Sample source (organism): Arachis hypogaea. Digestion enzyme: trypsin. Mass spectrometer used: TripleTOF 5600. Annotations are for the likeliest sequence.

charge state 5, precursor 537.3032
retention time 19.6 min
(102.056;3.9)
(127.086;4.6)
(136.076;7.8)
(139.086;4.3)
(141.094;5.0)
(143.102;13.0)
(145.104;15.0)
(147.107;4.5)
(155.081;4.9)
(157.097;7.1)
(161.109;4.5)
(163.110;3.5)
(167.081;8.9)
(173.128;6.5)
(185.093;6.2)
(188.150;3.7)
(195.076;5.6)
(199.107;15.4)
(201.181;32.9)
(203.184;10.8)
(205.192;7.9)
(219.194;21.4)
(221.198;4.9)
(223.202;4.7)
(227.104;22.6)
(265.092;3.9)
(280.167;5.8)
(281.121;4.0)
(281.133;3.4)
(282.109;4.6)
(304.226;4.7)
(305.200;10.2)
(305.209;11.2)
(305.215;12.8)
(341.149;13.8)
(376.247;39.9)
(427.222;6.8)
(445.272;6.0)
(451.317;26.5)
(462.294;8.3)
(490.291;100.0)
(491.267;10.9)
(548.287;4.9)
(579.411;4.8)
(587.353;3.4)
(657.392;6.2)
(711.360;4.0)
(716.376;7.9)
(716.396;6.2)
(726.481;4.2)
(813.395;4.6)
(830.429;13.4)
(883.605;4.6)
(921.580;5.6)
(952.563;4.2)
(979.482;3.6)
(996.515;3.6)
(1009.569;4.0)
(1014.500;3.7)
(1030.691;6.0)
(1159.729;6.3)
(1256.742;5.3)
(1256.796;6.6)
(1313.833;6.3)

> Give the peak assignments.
[(451.317, "y1"), (883.605, "y2"), (1030.691, "y3"), (1159.729, "y4"), (1256.796, "y5"), (1313.833, "y6"), (657.392, "y6++"), (376.247, "b1"), (490.291, "b2"), (587.353, "b3"), (716.396, "b4"), (830.429, "b5"), (1014.500, "b7"), (813.395, "b5-NH3"), (996.515, "b7-H2O"), (462.294, "a2"), (341.149, "int NPE"), (427.222, "int PSIE"), (102.056, "imm(E)"), (305.215, "cleaved tag")]

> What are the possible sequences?
* (itraq8)-ANPENPSIELGPEFK(itraq8)K(itraq8) - 0.99

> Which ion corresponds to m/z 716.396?
The peak at m/z 716.396 is assigned to b4, which represents the first 4 residues (ANPE), charge 1+.

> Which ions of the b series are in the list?
b1, b2, b3, b4, b5 and b7.

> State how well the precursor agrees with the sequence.
That is an error of -13.4 ppm, since the calculated m/z is 537.3104.

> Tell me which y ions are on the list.
y1, y2, y3, y4, y5 and y6.